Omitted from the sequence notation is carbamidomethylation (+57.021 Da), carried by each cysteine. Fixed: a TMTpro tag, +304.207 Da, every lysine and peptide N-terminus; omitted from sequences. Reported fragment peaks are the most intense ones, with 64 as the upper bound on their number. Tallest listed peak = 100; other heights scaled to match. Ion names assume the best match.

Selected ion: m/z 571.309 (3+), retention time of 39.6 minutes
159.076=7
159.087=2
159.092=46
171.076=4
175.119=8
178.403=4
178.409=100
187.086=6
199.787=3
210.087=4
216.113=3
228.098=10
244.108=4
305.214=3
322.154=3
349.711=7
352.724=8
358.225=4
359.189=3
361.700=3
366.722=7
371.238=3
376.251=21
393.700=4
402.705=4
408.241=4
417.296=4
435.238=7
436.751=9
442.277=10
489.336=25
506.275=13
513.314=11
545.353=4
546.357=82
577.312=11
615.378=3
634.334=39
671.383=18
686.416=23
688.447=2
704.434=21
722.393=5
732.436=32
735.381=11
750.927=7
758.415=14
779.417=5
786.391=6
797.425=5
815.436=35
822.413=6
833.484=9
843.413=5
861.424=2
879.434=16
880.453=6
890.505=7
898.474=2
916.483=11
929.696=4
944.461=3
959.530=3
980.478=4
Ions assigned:
| m/z | ion |
|---|---|
| 175.119 | y_1+ +R |
| 322.154 | y_2+ +M(+15.99) |
| 435.238 | y_3+ +L |
| 506.275 | y_4+ +A |
| 577.312 | y_5+ +A |
| 634.334 | y_6+ +G |
| 735.381 | y_7+ +T |
| 822.413 | y_8+ +S |
| 879.434 | y_9+ +G |
| 980.478 | y_10+ +T |
| 376.251 | b_1+ +A |
| 489.336 | b_2+ +L |
| 546.357 | b_3+ +G |
| 732.436 | b_4+ +W |
| 833.484 | b_5+ +T |
| 890.505 | b_6+ +G |
| 371.238 | y_3-CH4SO+ |
| 442.277 | y_4-CH4SO+ |
| 513.314 | y_5-CH4SO+ |
| 671.383 | y_7-CH4SO+ |
| 359.189 | y_7-H2O++ |
| 758.415 | y_8-CH4SO+ |
| 402.705 | y_8-H2O++ |
| 815.436 | y_9-CH4SO+ |
| 861.424 | y_9-H2O+ |
| 916.483 | y_10-CH4SO+ |
| 959.530 | b_7-H2O+ |
| 159.076 | internal-TG |
| 216.113 | internal-GW-CO |
| 244.108 | internal-GW |
| 159.092 | Imm-W |
| 305.214 | tag ion |
Candidate peptides:
1) ALGWTGSTGAALM(+15.99)R - 99%
Mods: oxidation on M13
Chemical formula: C68[13C]7H123N19[15N]2O22S
Calculated mass: 1710.9048 Da
Explained intensity: 62%
Cleavages seen: 13 of 13
Measured neutral mass: 1710.905 Da
Order taken from the database: none

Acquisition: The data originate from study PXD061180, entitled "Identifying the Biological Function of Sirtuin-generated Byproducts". Derived from Homo sapiens. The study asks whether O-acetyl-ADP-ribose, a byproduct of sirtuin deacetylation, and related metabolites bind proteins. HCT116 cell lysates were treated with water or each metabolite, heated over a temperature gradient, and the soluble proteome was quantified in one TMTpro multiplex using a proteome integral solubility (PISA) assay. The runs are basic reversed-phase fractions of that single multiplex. Sample conditions: strain: HCT116; material: cell lysate; extract: soluble fraction after 48-58 °C heat gradient; multiplexed treatments: water control, O-acetyl-ADP-ribose, ADP-ribose, nicotinamide, NAD, AMP (1 mM each). The digest was prepared with trypsin. Spectra were recorded on Orbitrap Fusion Lumos using HCD fragmentation.